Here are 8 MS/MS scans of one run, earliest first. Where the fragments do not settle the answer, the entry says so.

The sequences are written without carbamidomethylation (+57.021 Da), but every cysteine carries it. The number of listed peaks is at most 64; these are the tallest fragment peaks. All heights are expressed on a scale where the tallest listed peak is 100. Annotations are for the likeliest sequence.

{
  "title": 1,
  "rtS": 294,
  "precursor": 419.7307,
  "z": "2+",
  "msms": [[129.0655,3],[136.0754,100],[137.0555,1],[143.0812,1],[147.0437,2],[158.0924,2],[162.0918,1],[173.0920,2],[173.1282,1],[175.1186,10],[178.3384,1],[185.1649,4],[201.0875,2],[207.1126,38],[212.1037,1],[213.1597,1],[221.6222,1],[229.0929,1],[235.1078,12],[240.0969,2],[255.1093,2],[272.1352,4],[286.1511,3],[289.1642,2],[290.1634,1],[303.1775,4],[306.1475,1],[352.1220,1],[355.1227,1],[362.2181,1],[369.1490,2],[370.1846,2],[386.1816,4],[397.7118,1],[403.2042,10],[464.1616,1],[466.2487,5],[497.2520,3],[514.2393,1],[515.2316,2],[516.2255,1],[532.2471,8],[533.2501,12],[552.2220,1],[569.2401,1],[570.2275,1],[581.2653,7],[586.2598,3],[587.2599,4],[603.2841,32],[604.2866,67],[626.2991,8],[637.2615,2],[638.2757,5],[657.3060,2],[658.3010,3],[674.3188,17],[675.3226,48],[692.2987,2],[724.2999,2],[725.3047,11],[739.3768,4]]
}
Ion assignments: y1-NH3 at 158.0924, y1 at 175.1186, a2 at 185.1649, b2 at 213.1597, y4 at 497.2520, y5 at 626.2991, y6 at 739.3768
Interpretation: VLENHAR (0.45)
Apparently also in the isolation window: YAAENNR (2+, m/z 419.20): b2 at 235.1078, y3 at 403.2042, y4 at 532.2471, y5 at 603.2841, y6 at 674.3188

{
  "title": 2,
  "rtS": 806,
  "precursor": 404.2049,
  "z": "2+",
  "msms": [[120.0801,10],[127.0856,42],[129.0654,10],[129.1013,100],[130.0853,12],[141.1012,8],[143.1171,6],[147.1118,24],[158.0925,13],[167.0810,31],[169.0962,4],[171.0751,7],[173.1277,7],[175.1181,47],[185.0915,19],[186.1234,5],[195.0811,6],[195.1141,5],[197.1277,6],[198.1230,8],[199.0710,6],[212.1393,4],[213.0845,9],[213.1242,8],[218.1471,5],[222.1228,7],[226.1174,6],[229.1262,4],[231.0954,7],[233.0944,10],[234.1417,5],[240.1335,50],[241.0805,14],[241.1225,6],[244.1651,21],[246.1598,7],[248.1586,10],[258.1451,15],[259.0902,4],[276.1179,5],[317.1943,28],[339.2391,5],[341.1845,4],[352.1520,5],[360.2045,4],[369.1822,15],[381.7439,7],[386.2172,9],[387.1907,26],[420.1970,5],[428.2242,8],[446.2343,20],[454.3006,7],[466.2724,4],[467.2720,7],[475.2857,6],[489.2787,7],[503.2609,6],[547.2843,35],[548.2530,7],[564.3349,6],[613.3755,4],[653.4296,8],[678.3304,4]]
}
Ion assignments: no assignments
Interpretation: unidentified

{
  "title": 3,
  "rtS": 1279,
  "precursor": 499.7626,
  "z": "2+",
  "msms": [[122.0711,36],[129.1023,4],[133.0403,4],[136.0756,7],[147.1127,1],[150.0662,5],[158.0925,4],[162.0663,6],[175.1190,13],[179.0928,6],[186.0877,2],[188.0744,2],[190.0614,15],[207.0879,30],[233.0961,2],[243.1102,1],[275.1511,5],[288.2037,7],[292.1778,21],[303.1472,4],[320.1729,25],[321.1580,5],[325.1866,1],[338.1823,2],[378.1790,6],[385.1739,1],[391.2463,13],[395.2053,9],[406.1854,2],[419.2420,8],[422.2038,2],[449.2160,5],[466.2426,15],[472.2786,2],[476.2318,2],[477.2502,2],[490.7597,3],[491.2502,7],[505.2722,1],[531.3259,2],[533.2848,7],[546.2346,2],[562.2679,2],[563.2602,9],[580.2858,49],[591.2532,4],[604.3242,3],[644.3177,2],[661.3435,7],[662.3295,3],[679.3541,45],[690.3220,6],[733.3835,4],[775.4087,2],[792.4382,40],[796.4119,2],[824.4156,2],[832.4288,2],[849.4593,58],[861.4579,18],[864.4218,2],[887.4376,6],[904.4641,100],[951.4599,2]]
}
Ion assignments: no assignments
Interpretation: none found

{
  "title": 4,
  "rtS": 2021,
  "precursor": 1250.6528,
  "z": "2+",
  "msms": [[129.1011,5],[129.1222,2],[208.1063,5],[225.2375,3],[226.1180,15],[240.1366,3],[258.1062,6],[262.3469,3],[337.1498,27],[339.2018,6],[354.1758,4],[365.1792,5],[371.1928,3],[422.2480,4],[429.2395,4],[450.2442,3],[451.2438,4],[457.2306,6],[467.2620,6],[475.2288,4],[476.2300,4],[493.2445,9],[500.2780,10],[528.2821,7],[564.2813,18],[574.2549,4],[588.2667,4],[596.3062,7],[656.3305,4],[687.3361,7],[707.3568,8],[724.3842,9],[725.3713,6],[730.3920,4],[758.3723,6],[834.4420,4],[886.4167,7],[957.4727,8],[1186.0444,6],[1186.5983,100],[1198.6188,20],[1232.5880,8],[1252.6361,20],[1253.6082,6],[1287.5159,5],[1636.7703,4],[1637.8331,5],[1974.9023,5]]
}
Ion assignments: no assignments
Interpretation: no reliable match

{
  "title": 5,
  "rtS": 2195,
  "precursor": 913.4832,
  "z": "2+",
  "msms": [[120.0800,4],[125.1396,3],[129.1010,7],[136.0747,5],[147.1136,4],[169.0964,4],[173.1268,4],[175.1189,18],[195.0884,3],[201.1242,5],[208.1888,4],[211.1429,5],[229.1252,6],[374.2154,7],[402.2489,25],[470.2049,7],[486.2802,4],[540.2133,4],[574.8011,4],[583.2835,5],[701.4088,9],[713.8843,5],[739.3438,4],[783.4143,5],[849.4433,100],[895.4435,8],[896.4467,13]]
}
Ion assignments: no assignments
Interpretation: unknown

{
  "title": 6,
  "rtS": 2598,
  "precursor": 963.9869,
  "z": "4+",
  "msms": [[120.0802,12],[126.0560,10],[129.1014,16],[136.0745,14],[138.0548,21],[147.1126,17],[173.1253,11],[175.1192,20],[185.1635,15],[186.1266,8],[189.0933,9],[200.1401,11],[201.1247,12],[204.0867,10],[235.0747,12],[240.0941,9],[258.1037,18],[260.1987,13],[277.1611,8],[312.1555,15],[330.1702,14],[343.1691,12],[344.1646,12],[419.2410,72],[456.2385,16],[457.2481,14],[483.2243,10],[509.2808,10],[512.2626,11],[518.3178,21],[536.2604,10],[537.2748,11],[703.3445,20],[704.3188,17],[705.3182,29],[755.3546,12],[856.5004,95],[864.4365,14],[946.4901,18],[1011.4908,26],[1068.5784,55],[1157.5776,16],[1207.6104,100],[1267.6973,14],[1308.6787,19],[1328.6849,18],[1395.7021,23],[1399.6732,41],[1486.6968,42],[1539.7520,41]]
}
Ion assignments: no assignments
Interpretation: unknown

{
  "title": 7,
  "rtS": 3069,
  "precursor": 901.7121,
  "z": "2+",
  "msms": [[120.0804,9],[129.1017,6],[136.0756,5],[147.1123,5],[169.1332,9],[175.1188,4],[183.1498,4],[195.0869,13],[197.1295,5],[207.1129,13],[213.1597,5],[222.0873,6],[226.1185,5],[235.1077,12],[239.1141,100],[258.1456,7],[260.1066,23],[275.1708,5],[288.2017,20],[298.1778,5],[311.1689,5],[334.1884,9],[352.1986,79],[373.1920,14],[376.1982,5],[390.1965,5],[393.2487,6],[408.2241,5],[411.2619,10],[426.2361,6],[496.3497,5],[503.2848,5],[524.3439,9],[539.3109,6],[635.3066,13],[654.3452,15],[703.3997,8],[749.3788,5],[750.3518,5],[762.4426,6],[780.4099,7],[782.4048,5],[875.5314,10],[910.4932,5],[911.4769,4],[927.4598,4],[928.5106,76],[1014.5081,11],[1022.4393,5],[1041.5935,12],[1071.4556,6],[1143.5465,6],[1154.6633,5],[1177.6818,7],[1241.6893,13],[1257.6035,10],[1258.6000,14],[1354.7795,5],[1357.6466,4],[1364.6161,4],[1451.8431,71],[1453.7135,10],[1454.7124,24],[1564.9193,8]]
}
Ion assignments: no assignments
Interpretation: none found
Some peaks fit a peptide that may have been co-isolated: THLPLSLLPQSLLDQK (2+, m/z 902.02): y1 at 147.1123, b2 at 239.1141, y2 at 275.1708, b3 at 352.1986, y3 at 390.1965, y4 at 503.2848, y6 at 703.3997, b8 at 875.5314, y8 at 928.5106, y9 at 1041.5935, y13 at 1451.8431

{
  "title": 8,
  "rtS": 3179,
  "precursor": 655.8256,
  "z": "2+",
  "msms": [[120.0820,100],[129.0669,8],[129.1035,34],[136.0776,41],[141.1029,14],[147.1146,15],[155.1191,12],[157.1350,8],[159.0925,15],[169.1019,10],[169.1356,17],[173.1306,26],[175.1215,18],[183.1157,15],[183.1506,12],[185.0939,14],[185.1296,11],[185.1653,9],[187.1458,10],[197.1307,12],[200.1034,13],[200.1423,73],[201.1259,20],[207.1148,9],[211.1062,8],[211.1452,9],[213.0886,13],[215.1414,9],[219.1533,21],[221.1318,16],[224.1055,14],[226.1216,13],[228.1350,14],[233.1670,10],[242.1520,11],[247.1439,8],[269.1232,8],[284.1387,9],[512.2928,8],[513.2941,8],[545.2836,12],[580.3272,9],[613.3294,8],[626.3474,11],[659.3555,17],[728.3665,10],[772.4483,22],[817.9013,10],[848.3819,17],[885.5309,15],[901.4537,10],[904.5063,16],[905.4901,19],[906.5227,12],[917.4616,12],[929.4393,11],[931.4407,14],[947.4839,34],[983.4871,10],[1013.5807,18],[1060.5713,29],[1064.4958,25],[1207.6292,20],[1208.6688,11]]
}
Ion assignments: no assignments
Interpretation: unknown

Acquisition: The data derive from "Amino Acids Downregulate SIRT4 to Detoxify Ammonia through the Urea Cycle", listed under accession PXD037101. Species of origin: Mus musculus. The sample: material: liver; extract: carbamyl-lysine peptide immunoenrichment. Protease: trypsin. Mass spectrometer: Orbitrap Fusion Lumos. Fragmentation method: HCD.